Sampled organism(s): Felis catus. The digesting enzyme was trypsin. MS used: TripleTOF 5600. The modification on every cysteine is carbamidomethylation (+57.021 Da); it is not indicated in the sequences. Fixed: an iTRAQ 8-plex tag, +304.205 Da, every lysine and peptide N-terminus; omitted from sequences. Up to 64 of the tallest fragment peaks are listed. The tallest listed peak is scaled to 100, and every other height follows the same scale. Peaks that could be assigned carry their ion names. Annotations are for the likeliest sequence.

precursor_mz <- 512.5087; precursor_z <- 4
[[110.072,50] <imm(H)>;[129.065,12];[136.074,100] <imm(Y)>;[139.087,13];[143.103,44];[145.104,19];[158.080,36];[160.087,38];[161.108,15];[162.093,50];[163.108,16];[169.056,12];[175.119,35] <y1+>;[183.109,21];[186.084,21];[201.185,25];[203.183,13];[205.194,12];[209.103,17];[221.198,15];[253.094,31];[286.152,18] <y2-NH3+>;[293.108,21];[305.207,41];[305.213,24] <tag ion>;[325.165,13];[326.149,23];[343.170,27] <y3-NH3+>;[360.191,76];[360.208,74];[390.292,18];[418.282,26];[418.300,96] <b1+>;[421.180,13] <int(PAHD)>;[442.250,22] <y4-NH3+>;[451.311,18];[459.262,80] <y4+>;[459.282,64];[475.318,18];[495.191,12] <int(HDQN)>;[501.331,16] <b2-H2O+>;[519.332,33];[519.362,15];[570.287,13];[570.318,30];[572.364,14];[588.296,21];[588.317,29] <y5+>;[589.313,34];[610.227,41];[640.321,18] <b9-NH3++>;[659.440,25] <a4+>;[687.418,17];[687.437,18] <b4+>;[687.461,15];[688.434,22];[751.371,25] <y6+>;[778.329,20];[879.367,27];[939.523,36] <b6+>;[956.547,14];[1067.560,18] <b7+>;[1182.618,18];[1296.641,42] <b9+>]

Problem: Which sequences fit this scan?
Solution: ITPAHDQNDYEVGQR 0.99

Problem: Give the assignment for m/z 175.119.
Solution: The signal at m/z 175.119 corresponds to y1+, namely the last residue (R), charge 1+.

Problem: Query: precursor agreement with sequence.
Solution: The calculated m/z equals 512.5091; accordingly, the error equals -0.8 ppm.

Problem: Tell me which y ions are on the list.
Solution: y1, y4, y5 and y6.

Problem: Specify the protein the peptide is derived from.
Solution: Valine--tRNA ligase (VARS1, A0ABI7Y7N7), residues 593 to 607.